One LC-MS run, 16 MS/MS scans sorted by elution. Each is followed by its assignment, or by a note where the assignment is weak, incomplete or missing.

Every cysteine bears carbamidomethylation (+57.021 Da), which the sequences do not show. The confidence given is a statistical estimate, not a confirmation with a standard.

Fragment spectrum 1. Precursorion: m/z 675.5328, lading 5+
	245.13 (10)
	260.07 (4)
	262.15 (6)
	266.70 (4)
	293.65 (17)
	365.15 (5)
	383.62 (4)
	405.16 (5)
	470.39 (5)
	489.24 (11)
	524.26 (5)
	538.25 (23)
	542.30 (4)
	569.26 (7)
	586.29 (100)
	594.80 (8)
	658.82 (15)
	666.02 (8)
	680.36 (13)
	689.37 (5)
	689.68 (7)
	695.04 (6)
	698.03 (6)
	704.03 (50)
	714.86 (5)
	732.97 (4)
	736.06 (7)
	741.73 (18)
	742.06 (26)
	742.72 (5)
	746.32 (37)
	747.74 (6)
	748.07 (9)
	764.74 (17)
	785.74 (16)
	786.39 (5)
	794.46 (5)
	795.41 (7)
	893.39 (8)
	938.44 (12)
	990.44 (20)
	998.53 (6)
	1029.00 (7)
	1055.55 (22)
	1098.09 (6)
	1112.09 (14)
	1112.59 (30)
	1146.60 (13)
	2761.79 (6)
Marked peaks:
mz,ion
245.13,internal PF
293.65,y5(2+)
365.15,y6-NH3(2+)
405.16,internal CPF
489.24,y4
538.25,b9(2+)
569.26,y5-NH3
586.29,y5
594.80,b10(2+)
658.82,b11(2+)
680.36,b18(3+)
704.03,b19(3+)
741.73,b20(3+)
742.06,b20(3+) M+1
746.32,y6
893.39,y7
938.44,b8
990.44,y8
1029.00,y18(2+)
1055.55,b19(2+)
1112.09,b20(2+)
1112.59,b20(2+) M+1
Assignment: N(+0.98)GRPHEFVHLQPARPISTALCPFCPGQER with an M+1 precursor (90%)
Mods: deamidation on N1
Observed mass: 3372.628 Da (M+1 peak)

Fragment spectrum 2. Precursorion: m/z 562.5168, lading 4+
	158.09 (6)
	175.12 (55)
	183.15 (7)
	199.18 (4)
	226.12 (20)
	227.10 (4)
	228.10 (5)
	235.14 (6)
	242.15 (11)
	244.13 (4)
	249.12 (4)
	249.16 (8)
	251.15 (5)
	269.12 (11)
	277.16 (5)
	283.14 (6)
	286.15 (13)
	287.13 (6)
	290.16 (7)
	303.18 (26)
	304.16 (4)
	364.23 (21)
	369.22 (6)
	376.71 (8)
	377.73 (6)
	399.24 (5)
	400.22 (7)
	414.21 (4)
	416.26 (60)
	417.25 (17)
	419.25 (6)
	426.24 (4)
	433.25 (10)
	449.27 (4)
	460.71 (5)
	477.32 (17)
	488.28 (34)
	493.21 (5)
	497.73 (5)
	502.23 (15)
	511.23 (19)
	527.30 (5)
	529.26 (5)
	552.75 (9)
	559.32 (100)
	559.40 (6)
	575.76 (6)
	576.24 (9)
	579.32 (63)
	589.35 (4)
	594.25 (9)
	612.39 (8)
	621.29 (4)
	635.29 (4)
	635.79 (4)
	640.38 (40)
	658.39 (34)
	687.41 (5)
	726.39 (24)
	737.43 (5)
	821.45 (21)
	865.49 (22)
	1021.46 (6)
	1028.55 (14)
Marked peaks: none
Assignment: none found
Observed mass: 2246.038 Da

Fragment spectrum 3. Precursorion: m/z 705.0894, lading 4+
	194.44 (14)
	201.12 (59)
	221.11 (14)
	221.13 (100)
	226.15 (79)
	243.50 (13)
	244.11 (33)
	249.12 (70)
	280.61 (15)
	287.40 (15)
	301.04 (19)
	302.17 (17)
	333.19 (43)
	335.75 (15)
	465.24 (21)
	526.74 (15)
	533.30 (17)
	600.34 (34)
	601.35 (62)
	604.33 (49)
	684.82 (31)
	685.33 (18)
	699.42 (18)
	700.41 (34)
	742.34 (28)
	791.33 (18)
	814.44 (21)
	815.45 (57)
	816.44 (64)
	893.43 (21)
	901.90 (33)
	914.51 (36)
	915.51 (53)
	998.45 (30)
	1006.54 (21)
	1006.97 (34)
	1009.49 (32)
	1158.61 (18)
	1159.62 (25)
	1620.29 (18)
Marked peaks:
mz,ion
201.12,b2
302.17,b3
333.19,y2
533.30,y4
684.82,y12(2+)
742.34,y13(2+)
901.90,y16(2+)
998.45,y18-NH3(2+)
1006.97,y18(2+)
Assignment: TVTFMPKPIFGDN(+0.98)GSGMHTHQSIWK (85%)
Mods: deamidation on N13
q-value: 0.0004
Observed mass: 2816.328 Da

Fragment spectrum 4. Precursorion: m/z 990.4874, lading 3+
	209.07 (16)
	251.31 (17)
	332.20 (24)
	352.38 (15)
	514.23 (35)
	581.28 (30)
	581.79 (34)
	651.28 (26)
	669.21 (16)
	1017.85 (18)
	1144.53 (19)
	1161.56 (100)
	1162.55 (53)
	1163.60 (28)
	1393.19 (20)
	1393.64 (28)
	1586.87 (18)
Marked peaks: none
Assignment: no reliable match
Observed mass: 2968.440 Da

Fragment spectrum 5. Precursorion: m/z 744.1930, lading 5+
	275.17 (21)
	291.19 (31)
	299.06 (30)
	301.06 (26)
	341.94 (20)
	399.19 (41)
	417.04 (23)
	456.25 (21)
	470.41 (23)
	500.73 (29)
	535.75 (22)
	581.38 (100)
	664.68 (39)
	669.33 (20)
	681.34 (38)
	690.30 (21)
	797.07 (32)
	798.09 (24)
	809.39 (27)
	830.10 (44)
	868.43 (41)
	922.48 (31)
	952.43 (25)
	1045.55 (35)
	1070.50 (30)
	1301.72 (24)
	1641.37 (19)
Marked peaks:
mz,ion
291.19,y5(2+)
399.19,internal VPSD
456.25,b8(2+)
581.38,y5
797.07,b22(3+)
830.10,b23(3+)
922.48,y17-H2O(2+)
1045.55,b19(2+)
Assignment: KRPPMAMVNSDKGITNLHVPSDVIIDASM(+15.99)PPVIR with an M+2 precursor (50%)
Observed mass: 3715.929 Da (M+2 peak)

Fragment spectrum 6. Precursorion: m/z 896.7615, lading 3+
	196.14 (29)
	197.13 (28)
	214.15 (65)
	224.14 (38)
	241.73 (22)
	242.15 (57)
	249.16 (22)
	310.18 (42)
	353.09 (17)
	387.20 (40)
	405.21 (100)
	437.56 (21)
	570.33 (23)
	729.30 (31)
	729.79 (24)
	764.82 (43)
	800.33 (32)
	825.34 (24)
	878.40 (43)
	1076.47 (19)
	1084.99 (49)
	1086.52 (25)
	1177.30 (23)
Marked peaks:
mz,ion
214.15,a2
224.14,b2-H2O
242.15,b2
310.18,y2
387.20,b3-H2O
405.21,b3
570.33,y4
1076.47,y20-NH3(2+)
1084.99,y20(2+)
Assignment: QLYIPPGCAHGFCVTSEGAAFLYK with an M+2 precursor (60%)
Observed mass: 2687.263 Da (M+2 peak)

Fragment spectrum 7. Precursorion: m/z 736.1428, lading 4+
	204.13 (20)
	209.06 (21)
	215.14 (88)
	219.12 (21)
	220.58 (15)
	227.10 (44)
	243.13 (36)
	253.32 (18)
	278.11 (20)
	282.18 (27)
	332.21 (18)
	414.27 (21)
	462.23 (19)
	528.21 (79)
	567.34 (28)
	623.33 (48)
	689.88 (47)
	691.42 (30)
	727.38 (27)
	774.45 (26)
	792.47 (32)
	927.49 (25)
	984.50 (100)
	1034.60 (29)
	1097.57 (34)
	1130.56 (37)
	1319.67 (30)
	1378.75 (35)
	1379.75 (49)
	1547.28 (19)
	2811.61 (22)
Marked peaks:
mz,ion
215.14,a2
243.13,b2
282.18,internal PAL
528.21,internal PEWD
567.34,y5
689.88,y13(2+)
727.38,y6
927.49,y8
984.50,y9
1034.60,b9
1378.75,y13
1379.75,y13 M+1
Assignment: LEPVRQPLTPEWDPALIGTVCHAALR with an M+2 precursor (90%)
Mods: only the fixed ones
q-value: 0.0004
Observed mass: 2940.542 Da (M+2 peak)

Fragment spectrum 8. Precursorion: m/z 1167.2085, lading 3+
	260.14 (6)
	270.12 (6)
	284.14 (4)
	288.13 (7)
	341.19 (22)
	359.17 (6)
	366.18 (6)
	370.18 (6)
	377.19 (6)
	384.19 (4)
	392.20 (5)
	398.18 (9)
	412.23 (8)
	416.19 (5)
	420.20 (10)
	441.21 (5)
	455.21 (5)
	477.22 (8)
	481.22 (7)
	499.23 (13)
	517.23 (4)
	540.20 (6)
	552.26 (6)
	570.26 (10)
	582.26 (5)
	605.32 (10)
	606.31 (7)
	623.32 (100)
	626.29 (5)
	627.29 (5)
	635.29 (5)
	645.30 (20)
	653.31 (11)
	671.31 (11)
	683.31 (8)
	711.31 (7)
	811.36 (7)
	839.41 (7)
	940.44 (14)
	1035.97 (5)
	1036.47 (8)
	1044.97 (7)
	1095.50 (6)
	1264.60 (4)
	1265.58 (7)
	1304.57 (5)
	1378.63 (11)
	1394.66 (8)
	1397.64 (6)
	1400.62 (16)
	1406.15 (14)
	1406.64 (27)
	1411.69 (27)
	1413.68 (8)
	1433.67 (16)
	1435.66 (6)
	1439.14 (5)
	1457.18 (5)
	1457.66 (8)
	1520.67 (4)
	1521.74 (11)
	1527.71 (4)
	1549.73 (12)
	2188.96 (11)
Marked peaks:
mz,ion
260.14,internal TW-CO
270.12,internal TW-H2O
284.14,internal PW
288.13,internal TW
341.19,y3
359.17,internal WTA
398.18,b4-H2O
412.23,y4
416.19,b4
420.20,y8(2+)
477.22,internal PNAHG
499.23,b5-H2O
570.26,b6-H2O
623.32,y6
671.31,b7-H2O
940.44,y9
1035.97,b21-H2O(2+)
1036.47,y19(2+)
1044.97,b21(2+)
1394.66,y13-NH3
1397.64,y27-NH3(2+)
1406.15,y27(2+)
1406.64,y27(2+) M+1
1411.69,y13
1439.14,b28(2+)
Assignment: AGTWTATPWSGAGLAVHTGEDPFNITTDPNAHGK with a sodium ion in place of a proton (+21.982 Da); the site is not settled (20%); or AGTWTATPWSGAGIAVHTGEDPFNITTDPNAHGK, carrying a sodium ion in place of a proton (+21.982 Da) at an undetermined site (20%)
The sequence fits with Ile and with Leu.
Observed mass: 3498.604 Da

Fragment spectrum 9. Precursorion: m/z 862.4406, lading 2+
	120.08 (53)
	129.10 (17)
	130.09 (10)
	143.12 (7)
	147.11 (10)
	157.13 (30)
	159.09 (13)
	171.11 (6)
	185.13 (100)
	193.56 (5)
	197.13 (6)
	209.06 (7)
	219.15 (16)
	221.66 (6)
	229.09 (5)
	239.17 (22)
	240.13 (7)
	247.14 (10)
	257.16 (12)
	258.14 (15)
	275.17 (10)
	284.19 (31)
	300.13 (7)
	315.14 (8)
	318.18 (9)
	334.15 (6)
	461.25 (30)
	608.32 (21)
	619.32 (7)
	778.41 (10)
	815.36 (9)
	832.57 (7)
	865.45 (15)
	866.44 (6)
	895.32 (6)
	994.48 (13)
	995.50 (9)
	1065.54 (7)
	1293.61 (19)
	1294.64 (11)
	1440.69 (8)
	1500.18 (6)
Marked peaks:
mz,ion
120.08,imm F
129.10,y1-H2O
130.09,y1-NH3
143.12,internal AV-CO
147.11,y1
157.13,a2
159.09,imm W
171.11,internal AV
185.13,b2
219.15,internal VF-CO
229.09,internal GGN
247.14,internal VF
257.16,y2-H2O
258.14,y2-NH3
275.17,y2
284.19,b3
300.13,internal GGNA
315.14,internal WQ
318.18,internal AVF
334.15,internal FW
461.25,y3
608.32,y4
778.41,y6
865.45,y7
994.48,y8
1065.54,y9
1293.61,y12
1440.69,y13
Assignment: IAVFGGNAESGLFWQK (99%)
Mods: none
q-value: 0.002
Observed mass: 1722.867 Da

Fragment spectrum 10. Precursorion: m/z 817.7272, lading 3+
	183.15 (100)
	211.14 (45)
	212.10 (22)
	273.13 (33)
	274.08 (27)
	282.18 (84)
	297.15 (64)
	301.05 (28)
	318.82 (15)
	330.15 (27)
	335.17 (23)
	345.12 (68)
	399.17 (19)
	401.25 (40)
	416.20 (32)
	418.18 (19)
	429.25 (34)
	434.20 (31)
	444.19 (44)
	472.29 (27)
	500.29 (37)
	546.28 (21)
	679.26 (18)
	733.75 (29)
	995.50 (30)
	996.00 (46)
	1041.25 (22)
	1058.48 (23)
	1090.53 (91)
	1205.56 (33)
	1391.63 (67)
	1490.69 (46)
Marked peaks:
mz,ion
212.10,b3-CH4SO
282.18,internal PIA
335.17,y3
345.12,b4-H2O
429.25,internal PIAF
444.19,b5-H2O
500.29,internal PIAFA
995.50,y18(2+)
996.00,y18(2+) M+1
1090.53,y10
1205.56,y11
1391.63,y12
1490.69,y13
Assignment: AGM(+15.99)SVPIAFAVWDGANIERN(+0.98)GMK (85%)
Mods: oxidation on M3 and deamidation on N20
Observed mass: 2450.160 Da

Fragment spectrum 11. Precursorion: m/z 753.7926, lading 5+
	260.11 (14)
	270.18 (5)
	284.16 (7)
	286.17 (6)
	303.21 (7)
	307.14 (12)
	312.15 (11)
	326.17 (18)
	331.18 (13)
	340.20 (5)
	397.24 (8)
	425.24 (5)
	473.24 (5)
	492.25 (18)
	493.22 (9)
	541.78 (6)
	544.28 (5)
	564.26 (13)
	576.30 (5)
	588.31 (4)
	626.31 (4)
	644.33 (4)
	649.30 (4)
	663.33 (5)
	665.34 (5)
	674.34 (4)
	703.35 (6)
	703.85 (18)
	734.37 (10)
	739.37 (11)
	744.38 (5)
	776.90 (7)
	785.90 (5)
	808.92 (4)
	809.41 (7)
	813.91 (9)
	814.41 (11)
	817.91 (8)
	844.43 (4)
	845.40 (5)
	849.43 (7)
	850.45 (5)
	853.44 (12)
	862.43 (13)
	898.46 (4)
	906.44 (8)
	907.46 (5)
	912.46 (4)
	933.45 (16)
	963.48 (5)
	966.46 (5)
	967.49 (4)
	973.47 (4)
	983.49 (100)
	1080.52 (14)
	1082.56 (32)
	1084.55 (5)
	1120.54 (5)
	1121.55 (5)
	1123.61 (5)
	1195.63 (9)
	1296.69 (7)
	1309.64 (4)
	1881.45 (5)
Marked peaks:
mz,ion
303.21,y2
492.25,y8(2+)
541.78,y9(2+)
576.30,y5
739.37,y6
776.90,y14-NH3(2+)
813.91,y15(2+)
814.41,y15(2+) M+1
849.43,y16(2+)
906.44,y17(2+)
966.46,y8-NH3
967.49,b21-H2O(2+)
973.47,b11
983.49,y8
1082.56,y9
1195.63,y10
1296.69,y11
Assignment: M(+15.99)AGVGGQGVVTGSHILSTAVINAGGESTIVPFYGSEKR with an M+2 precursor (75%); or MAGVGGQGVVTGSH(+15.99)ILSTAVINAGGESTIVPFYGSEKR with an M+2 precursor (10%)
Same sequence; the site is what is uncertain.
Observed mass: 3763.927 Da (M+2 peak)

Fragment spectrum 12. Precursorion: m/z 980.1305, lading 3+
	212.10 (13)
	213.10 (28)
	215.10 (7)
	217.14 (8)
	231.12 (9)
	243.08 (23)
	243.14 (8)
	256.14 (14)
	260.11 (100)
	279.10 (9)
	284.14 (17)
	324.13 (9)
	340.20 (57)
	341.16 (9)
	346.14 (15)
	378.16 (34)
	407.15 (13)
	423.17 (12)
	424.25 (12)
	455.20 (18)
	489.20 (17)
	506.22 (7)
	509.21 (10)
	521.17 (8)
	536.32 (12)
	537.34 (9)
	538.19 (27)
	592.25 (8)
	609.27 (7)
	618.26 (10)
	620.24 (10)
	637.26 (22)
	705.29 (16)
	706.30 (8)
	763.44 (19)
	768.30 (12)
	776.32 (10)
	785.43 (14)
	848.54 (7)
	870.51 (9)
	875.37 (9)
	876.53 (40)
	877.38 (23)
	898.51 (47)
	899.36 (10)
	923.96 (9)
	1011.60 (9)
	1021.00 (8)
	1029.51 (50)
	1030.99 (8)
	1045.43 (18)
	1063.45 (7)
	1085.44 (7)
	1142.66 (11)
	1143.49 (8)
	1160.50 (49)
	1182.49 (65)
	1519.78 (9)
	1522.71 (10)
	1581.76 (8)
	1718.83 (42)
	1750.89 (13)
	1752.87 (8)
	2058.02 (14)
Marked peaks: none
Assignment: not identified
Observed mass: 2937.370 Da

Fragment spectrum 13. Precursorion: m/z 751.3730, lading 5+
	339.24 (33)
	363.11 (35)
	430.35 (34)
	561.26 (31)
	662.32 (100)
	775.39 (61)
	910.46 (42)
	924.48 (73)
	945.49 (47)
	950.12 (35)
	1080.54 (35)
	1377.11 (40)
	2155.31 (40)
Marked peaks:
mz,ion
339.24,b3
561.26,y4
775.39,y6
924.48,b17(2+)
945.49,y8
1080.54,b21(2+)
Assignment: KPIPGQNDLFETVTHGLPGSAM(+15.99)PSWEGILTEEQR with an M+2 precursor (55%); or KPIPGQNDLFETVTHGLPGSAMPSW(+15.99)EGILTEEQR with an M+2 precursor (5%)
Same sequence; the site is what is uncertain.
Observed mass: 3751.829 Da (M+2 peak)

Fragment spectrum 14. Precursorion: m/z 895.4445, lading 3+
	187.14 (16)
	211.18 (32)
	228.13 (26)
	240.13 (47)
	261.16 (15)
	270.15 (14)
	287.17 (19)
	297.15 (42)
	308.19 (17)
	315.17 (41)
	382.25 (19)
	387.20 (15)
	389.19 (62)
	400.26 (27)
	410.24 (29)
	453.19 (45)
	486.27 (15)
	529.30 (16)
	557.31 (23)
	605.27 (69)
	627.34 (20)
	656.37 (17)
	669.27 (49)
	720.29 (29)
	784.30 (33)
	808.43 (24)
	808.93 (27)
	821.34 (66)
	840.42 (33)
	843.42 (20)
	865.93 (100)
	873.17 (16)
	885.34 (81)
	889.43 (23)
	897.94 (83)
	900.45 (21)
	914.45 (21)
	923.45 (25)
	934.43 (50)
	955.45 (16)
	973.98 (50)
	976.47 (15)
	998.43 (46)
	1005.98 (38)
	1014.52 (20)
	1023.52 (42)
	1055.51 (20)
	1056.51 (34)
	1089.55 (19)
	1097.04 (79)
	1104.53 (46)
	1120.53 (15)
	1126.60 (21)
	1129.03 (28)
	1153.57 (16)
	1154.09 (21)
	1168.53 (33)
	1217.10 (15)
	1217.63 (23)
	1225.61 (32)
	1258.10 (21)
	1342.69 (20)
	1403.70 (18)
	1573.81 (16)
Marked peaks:
mz,ion
228.13,b3
287.17,a4
297.15,b4-H2O
315.17,b4
389.19,y3-CH4SO
410.24,b5-H2O
453.19,y3
557.31,b6-H2O
605.27,y5-CH4SO
656.37,b7-H2O
669.27,y5
720.29,y6-CH4SO
784.30,y6
821.34,y7-CH4SO
840.42,y14(2+)
865.93,y15-CH4SO(2+)
885.34,y7
897.94,y15(2+)
923.45,y16-CH4SO(2+)
934.43,y8-CH4SO
955.45,y16(2+)
973.98,y17-CH4SO(2+)
998.43,y8
1005.98,y17(2+)
1023.52,y18-CH4SO(2+)
1055.51,y18(2+)
1097.04,y19-CH4SO(2+)
1104.53,y10-CH4SO
1120.53,y19-NH3(2+)
1129.03,y19(2+)
1168.53,y10
1403.70,b13
1573.81,b15
Assignment: GIGSLFVTN(+0.98)DREIIGILTDTDM(+15.99)MR (50%); or GIGSLFVTN(+0.98)DREIIGILTDTDMM(+15.99)R (45%)
Same sequence; the site is what is uncertain.
Observed mass: 2683.312 Da

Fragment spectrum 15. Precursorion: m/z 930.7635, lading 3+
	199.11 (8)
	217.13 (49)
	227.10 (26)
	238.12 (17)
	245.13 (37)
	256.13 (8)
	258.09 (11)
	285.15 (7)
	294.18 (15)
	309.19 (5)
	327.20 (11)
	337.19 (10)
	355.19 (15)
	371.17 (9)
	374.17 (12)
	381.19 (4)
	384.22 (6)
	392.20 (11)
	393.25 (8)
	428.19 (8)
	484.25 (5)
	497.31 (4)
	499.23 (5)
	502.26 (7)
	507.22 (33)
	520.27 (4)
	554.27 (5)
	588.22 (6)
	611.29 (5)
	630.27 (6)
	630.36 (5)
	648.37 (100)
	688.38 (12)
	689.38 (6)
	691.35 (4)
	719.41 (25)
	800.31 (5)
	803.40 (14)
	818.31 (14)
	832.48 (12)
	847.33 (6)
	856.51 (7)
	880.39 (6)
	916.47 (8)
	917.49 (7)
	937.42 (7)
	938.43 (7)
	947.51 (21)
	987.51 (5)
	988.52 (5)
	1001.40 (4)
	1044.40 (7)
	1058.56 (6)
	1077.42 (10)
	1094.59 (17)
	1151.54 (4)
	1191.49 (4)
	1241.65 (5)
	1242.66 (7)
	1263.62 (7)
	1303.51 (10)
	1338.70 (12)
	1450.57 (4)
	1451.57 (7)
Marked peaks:
mz,ion
238.12,internal PGT-H2O
256.13,internal PGT
294.18,y2
355.19,internal PGTV
371.17,internal PCL
374.17,internal PEF
392.20,internal FPF
393.25,y3
428.19,internal PCLG
502.26,internal PGTVF
507.22,internal PFFD
588.22,internal PCLGC
630.27,b6
630.36,y6-H2O
648.37,y6
719.41,y7
832.48,y8
847.33,b8
947.51,y9
1077.42,b10
1094.59,y10
1241.65,y11
1242.66,y11 M+1
1303.51,b12
1338.70,y12
1450.57,b13
1451.57,b13 M+1
Assignment: AGMPCLGCTEPEFPFFDLAPGTVFK with an M+2 precursor (99%)
Mods: only the fixed ones
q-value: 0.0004
Observed mass: 2789.269 Da (M+2 peak)

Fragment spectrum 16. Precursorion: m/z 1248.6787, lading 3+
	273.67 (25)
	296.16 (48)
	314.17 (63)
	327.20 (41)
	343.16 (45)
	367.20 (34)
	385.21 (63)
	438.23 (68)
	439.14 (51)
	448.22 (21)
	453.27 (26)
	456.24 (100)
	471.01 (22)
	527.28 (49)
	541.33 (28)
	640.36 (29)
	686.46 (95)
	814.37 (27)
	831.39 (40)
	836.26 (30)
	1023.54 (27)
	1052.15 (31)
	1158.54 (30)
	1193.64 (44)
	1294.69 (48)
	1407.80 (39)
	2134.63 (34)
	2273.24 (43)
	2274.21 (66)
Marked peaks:
mz,ion
296.16,b3-H2O
314.17,b3
327.20,internal IAAA
343.16,internal DGLG
367.20,b4-H2O
385.21,b4
438.23,b5-H2O
456.24,b5
640.36,b7
686.46,y7
1193.64,y12
1294.69,y13
1407.80,y14
2273.24,y22
Assignment: EIAAAIAPTNYLNQPVTVLEQVLTGTYADGLGAIKK with an M+1 precursor (85%)
Mods: none
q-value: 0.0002
Observed mass: 3743.014 Da (M+1 peak)

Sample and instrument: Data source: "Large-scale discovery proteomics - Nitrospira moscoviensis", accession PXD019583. This one is from Nitrospira moscoviensis. Sample conditions: run type: fraction series; strain: M-1; genome: NZ_CP011801.1; material: cells; medium: NOB mineral salts medium with nitrite; setting: membrane bioreactor, steady state; extract: soluble protein fraction, high pH reversed-phase fractionated; fraction: high pH fraction 7. For digestion, trypsin was used. The measurements were made on Q Exactive.